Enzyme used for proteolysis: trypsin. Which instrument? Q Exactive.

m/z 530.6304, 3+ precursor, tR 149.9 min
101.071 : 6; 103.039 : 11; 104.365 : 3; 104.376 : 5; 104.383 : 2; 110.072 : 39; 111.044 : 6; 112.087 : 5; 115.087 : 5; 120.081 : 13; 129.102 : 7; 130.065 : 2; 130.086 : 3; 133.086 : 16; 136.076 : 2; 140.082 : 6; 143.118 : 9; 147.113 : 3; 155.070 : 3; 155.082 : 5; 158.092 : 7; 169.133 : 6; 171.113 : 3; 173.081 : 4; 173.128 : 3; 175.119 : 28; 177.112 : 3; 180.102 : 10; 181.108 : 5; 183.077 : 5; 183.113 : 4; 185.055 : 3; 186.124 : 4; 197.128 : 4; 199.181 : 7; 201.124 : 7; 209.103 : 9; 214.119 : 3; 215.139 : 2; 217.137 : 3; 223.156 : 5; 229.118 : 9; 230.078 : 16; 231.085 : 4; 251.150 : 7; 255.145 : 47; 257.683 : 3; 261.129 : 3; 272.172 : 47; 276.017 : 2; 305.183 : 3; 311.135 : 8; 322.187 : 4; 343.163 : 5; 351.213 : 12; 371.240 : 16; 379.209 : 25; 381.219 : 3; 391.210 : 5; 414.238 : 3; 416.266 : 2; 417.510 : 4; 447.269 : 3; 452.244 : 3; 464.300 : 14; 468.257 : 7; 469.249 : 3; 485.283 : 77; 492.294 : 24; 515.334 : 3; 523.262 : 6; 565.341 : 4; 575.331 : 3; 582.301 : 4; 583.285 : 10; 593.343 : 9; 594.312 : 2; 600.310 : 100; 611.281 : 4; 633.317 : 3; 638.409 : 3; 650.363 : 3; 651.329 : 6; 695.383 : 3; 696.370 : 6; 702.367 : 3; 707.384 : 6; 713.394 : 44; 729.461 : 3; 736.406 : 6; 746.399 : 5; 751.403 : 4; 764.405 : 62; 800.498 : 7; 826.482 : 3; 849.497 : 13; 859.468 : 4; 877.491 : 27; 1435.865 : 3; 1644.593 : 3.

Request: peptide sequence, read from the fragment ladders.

The 3+ precursor ion, m/z 530.6304, has neutral mass 1588.869 Da.

y series read C-terminus first; origin at water plus a proton (19.018):
y1 175.119: +156.101 = R
y2 272.172: +97.053 = P
y3 371.240: +99.068 = V
y4 485.283: +114.043 = N
y5 600.310: +115.027 = D
y6 713.394: +113.084 = L/I
y7 826.482: +113.088 = L/I
Difference between MH+ and the last y ion: 763.39 = unidentified residues

b ions, from the N-terminus, starting at a proton (1.007):
b2 171.113: +170.106 = perhaps A + V, or G + L/I (order unknown)
b4 379.209: +208.096 = perhaps A + H (order unknown)
b5 492.294: +113.085 = L/I
b6 593.343: +101.049 = T
b7 650.363: +57.020 = G
b8 707.384: +57.021 = G
b9 764.405: +57.021 = G
b10 877.491: +113.086 = L/I

Reading, N- to C-terminus: [170.106][208.096]LTGGGLLDNVPR (unresolved stretches are given as masses). L = Leu or Ile.

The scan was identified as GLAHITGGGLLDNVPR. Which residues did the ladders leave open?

170.106 Da is GL, whose residues add up to 170.106.
208.096 Da is AH, whose residues add up to 208.096.
Calculated mass 1588.869 Da; observed 1588.869 Da.

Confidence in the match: 99%
Fragment matches:
mz,ion
600.310,y5+
485.283,y4+
764.405,b9+
272.172,y2+
255.145,y2-NH3+
713.394,y6+
110.072,immonium H
175.119,y1+
877.491,b10+
379.209,b4+
492.294,b5+
230.078,int. DN
371.240,y3+
464.300,a5+
849.497,a10+
351.213,a4+
583.285,y5-NH3+
229.118,int. LD
593.343,b6+
143.118,a2+
209.103,int. AH
468.257,y4-NH3+
158.092,y1-NH3+
201.124,int. LD-CO
251.150,int. HI
736.406,a9+
169.133,int. VP-CO
696.370,y6-NH3+
707.384,b8+
223.156,int. HI-CO
746.399,b9-H2O+
181.108,int. AH-CO
112.087,immonium R-NH3
343.163,int. LDN
322.187,int. LAH
197.128,int. VP
186.124,y3++
582.301,y5-H2O+
695.383,y6-H2O+
575.331,b6-H2O+
171.113,b2+
826.482,y7+
214.119,int. NV
650.363,b7+
215.139,int. IT